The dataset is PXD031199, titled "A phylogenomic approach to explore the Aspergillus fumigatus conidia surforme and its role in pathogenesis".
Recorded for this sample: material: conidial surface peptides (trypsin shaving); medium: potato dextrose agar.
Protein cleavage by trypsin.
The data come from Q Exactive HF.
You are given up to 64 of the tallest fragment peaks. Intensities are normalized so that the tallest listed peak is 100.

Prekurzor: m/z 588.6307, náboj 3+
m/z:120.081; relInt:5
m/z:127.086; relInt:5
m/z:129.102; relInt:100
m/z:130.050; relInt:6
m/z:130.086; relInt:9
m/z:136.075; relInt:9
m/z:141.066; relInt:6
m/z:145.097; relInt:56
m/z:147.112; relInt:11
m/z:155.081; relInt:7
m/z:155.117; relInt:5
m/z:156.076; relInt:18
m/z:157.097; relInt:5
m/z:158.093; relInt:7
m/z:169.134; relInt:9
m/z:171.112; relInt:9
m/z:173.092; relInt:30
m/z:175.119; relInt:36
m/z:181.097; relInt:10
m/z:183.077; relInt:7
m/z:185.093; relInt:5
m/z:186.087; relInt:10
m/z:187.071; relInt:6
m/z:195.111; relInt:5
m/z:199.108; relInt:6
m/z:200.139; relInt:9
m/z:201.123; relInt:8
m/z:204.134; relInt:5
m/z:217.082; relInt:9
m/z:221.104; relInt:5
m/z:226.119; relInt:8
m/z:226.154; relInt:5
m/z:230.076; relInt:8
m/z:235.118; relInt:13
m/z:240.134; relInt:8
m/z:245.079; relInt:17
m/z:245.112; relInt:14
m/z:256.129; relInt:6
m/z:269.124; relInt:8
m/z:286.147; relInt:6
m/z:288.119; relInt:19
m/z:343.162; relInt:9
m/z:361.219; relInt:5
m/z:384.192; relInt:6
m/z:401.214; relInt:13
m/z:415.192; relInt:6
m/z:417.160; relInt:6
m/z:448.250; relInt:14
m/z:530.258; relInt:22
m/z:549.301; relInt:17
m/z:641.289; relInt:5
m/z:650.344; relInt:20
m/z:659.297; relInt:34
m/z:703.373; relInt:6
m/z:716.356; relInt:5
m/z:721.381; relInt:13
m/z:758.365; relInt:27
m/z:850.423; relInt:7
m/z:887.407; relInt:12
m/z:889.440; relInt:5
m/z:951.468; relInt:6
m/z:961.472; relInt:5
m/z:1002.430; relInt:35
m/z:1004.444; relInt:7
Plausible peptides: {"AKEAQSTPTEATTSSVR": 0.99}
Formula: C71H122N22O30; Theoretical neutral mass: 1762.8697 Da; Mass error: +0.3 ppm; Explained intensity: 18%; Backbone bonds with an ion: 10 of 16; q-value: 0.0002; Stretches of unproven order: A1-K2, E3-T7, S15-V16
Ions assigned: 175.119 y1, 361.219 y3, 448.250 y4, 549.301 y5, 650.344 y6, 721.381 y7, 850.423 y8, 951.468 y9, 200.139 b2, 716.356 b7, 158.093 y1-NH3, 703.373 y7-H2O, 256.129 b5-NH3^2